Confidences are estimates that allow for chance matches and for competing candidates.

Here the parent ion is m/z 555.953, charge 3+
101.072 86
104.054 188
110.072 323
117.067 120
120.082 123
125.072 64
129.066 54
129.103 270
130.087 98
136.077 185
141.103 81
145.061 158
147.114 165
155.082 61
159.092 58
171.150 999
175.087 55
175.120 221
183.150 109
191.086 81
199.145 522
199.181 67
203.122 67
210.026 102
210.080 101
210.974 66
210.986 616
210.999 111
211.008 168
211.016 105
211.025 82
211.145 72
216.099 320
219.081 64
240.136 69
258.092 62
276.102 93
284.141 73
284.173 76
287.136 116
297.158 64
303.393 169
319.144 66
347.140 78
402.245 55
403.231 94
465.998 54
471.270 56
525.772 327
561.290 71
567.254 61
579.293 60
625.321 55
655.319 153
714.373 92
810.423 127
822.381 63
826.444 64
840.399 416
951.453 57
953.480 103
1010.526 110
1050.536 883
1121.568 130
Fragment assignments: a2 = 171.150, y9 = 1050.536, b2 = 199.145, y7 = 840.399, y9++ = 525.772, imm. H = 110.072, int SGA = 216.099, y1 = 175.120, imm. M = 104.054, int SG = 145.061, y5 = 655.319, y10 = 1121.568, int SG-CO = 117.067, y2-NH3 = 287.136, int PI-CO = 183.150, y8 = 953.480, y3 = 403.231, int MSG = 276.102, imm. Q = 101.072, int MS-CO = 191.086, int MSGA = 347.140, int PI = 211.145, y10++ = 561.290, int AAP = 240.136, int GAAP = 297.158, int MS = 219.081, y7-H2O = 822.381, int MSG-H2O = 258.092, y12++ = 625.321, int GA = 129.066
Sequence: VVMSGAAPIGQHDVER - 0.99
Theoretical neutral mass: 1664.8304 Da; Backbone bonds with an ion: 9 of 15; Organism: Drosophila melanogaster; Stretches of unproven order: M3-S4, G5-A6, G10-Q11, H12-D13, V14-E15

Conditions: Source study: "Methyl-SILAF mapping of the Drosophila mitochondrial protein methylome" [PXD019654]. The specimen is from Drosophila melanogaster. Proteins were subjected to digestion with trypsin. Fragmentation was done with HCD.